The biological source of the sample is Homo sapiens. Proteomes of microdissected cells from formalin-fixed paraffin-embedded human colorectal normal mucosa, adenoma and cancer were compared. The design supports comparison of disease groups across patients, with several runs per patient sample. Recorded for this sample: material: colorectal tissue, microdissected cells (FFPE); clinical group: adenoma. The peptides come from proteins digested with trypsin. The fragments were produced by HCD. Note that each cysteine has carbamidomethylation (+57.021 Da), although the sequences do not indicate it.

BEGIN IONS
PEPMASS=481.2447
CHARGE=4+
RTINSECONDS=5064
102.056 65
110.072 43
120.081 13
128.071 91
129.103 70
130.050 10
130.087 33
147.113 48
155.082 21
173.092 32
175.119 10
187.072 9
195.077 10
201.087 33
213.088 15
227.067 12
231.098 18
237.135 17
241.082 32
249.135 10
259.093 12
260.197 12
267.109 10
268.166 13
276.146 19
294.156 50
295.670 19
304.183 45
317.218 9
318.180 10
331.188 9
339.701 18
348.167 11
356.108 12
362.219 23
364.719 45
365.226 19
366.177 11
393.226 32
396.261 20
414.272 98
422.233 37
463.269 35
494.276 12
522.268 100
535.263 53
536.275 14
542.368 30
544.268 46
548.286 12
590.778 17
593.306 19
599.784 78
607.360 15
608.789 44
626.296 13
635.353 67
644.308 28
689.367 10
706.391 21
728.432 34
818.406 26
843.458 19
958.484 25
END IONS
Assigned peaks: 147.113 y1 +K, 260.197 y2 +L, 317.218 y3 +G, 414.272 y4 +P, 542.368 y5 +K, 728.432 y7 +GE, 364.719 y7++, 843.458 y8 +D, 422.233 y8++, 958.484 y9 +D, 544.268 y10++ +E, 608.789 y11++ +E, 644.308 y12++ +A, 294.156 b3 +GVH, 393.226 b4 +V, 522.268 b5 +E, 635.353 b6 +L, 318.180 b6++, 706.391 b7 +A, 130.087 y1-NH3, 396.261 y4-H2O, 535.263 y10-H2O++, 599.784 y11-H2O++, 276.146 b3-H2O, 129.103 a2, 494.276 a5, 607.360 a6, 155.082 internal PG, 173.092 internal AE-CO, 187.072 internal GE, 201.087 internal AE, 231.098 internal EE-CO, 237.135 internal VH, 241.082 internal EE-H2O, 259.093 internal EE, 268.166 internal PGL, 348.167 internal HVE-H2O, 366.177 internal HVE, 102.056 imm E, 110.072 imm H
Best match: GVHVELAEEDDGEKPGLK (confident)
PTMs: none | Molecular formula: C82H132N22O31 | Explained intensity: 74% | Cleavages seen: 14 of 17 | Protein: Serine/threonine-protein kinase WNK4 (WNK4, Q96J92) | Residues: 437-454 | Organism: Homo sapiens | Precursor neutral mass: 1920.950 Da